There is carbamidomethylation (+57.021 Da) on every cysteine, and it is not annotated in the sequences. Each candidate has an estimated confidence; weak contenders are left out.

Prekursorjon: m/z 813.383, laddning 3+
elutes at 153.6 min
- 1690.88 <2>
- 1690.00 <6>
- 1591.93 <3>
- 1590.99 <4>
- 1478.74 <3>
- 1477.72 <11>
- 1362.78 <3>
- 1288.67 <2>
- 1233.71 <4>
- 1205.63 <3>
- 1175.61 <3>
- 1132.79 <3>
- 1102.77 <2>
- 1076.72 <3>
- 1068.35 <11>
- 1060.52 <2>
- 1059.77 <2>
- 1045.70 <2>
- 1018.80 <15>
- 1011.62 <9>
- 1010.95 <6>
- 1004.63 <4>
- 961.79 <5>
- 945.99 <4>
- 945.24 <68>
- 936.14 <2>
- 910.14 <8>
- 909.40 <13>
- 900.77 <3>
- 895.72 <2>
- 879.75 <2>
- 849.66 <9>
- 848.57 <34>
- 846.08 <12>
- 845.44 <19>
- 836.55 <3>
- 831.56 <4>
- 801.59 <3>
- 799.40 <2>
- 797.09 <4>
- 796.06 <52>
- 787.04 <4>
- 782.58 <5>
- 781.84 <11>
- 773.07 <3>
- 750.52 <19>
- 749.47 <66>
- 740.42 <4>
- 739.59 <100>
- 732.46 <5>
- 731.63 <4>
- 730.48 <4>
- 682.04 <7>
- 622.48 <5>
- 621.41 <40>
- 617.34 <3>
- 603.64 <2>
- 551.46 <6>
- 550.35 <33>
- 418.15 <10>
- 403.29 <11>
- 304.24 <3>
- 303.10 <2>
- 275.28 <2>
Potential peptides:
#1 (+26)-IYDPHTYEGMEDLVQAFVER (confidence 0.80)
Precursor neutral mass: 2437.127 Da
Peak annotations:
- 1690.88 <2> ?
- 1690.00 <6> ?
- 1591.93 <3> ?
- 1590.99 <4> ?
- 1478.74 <3> b12 13C
- 1477.72 <11> b12
- 1362.78 <3> b11
- 1288.67 <2> ?
- 1233.71 <4> b10
- 1205.63 <3> y10
- 1175.61 <3> ?
- 1132.79 <3> b19(2+)
- 1102.77 <2> ?
- 1076.72 <3> y9
- 1068.35 <11> b18(2+)
- 1060.52 <2> ?
- 1059.77 <2> ?
- 1045.70 <2> ?
- 1018.80 <15> b17(2+)
- 1011.62 <9> ?
- 1010.95 <6> y17(2+)
- 1004.63 <4> ?
- 961.79 <5> ?
- 945.99 <4> ?
- 945.24 <68> b16(2+)
- 936.14 <2> b16-18(2+)
- 910.14 <8> ?
- 909.40 <13> b15(2+)
- 900.77 <3> ?
- 895.72 <2> ?
- 879.75 <2> ?
- 849.66 <9> y7 13C
- 848.57 <34> y7
- 846.08 <12> ?
- 845.44 <19> b14(2+)
- 836.55 <3> b14-18(2+)
- 831.56 <4> y7-17
- 801.59 <3> ?
- 799.40 <2> ?
- 797.09 <4> ?
- 796.06 <52> b13(2+)
- 787.04 <4> b13-18(2+)
- 782.58 <5> ?
- 781.84 <11> ?
- 773.07 <3> ?
- 750.52 <19> y6 13C
- 749.47 <66> y6
- 740.42 <4> ?
- 739.59 <100> b12(2+)
- 732.46 <5> y6-17
- 731.63 <4> ?
- 730.48 <4> b12-18(2+)
- 682.04 <7> b11(2+)
- 622.48 <5> y5 13C
- 621.41 <40> y5
- 617.34 <3> b10(2+)
- 603.64 <2> ?
- 551.46 <6> y4 13C
- 550.35 <33> y4
- 418.15 <10> b3
- 403.29 <11> y3
- 304.24 <3> y2
- 303.10 <2> b2
- 275.28 <2> a2

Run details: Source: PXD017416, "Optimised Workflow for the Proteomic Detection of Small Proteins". Organism of origin: Bacillus subtilis subsp. subtilis str. 168. Sample details: strain: 168 trp+; material: cells; extract: trypsin digest; method: LTQ Orbitrap Elite, CID. The enzyme used for digestion was trypsin. MS2 fragmentation method: CID. Low-resolution MS/MS; allow 0.5 m/z on fragment masses.